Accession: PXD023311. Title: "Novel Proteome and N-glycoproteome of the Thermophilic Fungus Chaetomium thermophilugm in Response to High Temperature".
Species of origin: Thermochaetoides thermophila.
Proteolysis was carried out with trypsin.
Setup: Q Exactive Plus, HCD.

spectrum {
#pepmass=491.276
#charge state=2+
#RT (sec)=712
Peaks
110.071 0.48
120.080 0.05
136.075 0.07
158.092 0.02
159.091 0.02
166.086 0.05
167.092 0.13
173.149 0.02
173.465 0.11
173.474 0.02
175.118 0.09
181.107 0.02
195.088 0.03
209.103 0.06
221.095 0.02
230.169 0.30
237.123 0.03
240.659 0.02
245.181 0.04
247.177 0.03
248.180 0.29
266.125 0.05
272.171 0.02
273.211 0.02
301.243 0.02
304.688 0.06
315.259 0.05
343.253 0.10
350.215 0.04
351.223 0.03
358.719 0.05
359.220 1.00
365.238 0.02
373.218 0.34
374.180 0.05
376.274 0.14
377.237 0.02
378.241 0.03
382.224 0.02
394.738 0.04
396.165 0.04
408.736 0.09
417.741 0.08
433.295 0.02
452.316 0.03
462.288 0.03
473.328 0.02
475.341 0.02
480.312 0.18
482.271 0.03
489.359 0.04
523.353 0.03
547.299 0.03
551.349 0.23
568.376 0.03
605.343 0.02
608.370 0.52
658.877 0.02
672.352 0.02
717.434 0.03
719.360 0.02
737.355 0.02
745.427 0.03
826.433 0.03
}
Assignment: [TMT6plex]-LHAGHAF
Estimated probability: 95%
PTMs: a TMT 6/10/11-plex tag on the N-terminus
Chemical formula: C43[13C]4H69N12[15N]O10
Calculated monoisotopic mass: 980.5395 Da
Bonds covered: 6 of 6
Protein: leucine--tRNA ligase (CTHT_0015400, G0S1Z5)
Taxon: Chaetomium thermophilum
Precursor neutral mass: 980.537 Da
Specificity: one end was not made by the enzyme
Residues whose order the peaks leave open: none
Ion assignments: {"166.086": "y1", "237.123": "y2", "374.180": "y3", "343.253": "b1", "480.312": "b2", "551.349": "b3", "608.370": "b4", "304.688": "b4(2+)", "745.427": "b5", "373.218": "b5(2+)", "408.736": "b6(2+)", "315.259": "a1", "452.316": "a2", "523.353": "a3", "717.434": "a5", "482.271": "precursor-18(2+)", "167.092": "internal GH-28", "181.107": "internal HA-28", "195.088": "internal GH", "209.103": "internal HA", "266.125": "internal HAG", "110.071": "Imm-H", "120.080": "Imm-F", "230.169": "whole tag"}